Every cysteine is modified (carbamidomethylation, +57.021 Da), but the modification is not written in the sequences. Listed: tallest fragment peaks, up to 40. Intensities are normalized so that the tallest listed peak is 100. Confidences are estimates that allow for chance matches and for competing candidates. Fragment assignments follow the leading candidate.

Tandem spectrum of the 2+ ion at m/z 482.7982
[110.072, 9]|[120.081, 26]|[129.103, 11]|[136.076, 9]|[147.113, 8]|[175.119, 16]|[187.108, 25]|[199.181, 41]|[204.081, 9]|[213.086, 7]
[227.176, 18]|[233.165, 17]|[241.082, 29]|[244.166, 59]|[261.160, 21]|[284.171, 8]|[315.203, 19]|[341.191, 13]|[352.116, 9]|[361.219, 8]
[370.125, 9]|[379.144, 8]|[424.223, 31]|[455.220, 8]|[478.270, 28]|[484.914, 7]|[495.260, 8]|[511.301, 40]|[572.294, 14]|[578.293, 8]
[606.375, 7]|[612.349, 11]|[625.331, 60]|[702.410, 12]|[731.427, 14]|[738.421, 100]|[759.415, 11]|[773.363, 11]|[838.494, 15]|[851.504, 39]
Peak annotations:
- imm F, 120.081
- y1-18, 129.103
- imm Y, 136.076
- y1, 147.113
- a2, 199.181
- b2, 227.176
- int LF-28, 233.165
- y2, 244.166
- int LF, 261.160
- y3, 315.203
- int LFY, 424.223
- y4, 478.270
- int LFYA, 495.260
- y5, 625.331
- y6, 738.421
- y7, 851.504
Peptide call: LLLFYAPK
Probability correct: 99%
Modifications: none
Calculated monoisotopic mass: 963.5793 Da
Precursor error: +2.6 ppm
Bond coverage: 7 of 7
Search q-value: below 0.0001
Precursor neutral mass: 963.582 Da

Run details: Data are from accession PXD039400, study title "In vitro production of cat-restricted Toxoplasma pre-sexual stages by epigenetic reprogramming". Species listed for the study: Homo sapiens and Toxoplasma gondii RH. Recorded for this sample: strain: RH AP2XII-1 mAID / AP2XI-2 mAID; material: infected human foreskin fibroblast cells; genotype: AP2XII-1 and AP2XI-2 conditional double knockdown (auxin-inducible degron); treatment: indole-3-acetic acid (AP2 depletion); time: 48 h; medium: DMEM with 10% fetal bovine serum. The protease used was trypsin. Instrument = Q Exactive HF.